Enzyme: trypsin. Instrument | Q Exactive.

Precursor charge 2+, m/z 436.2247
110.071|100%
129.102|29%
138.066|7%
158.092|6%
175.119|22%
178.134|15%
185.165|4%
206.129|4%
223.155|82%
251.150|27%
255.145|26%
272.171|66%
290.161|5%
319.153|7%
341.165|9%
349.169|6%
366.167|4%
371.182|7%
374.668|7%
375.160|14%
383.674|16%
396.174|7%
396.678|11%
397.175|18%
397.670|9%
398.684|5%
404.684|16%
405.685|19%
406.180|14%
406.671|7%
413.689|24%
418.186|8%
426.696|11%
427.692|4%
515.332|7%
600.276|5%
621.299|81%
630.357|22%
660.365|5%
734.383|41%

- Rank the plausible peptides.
  HIGYEPR, confident

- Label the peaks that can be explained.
  110.071 immonium H
223.155 a2
621.299 y5
272.171 y2
734.383 y6
251.150 b2
255.145 y2-NH3
175.119 y1
158.092 y1-NH3
349.169 b6^2
600.276 b5
290.161 b3-H2O

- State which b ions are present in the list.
  b2, b5 and b6.

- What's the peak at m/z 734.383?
  The signal at m/z 734.383 is annotated y6: the last 6 residues (IGYEPR), charge 1+.

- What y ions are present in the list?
  y1, y2, y5 and y6.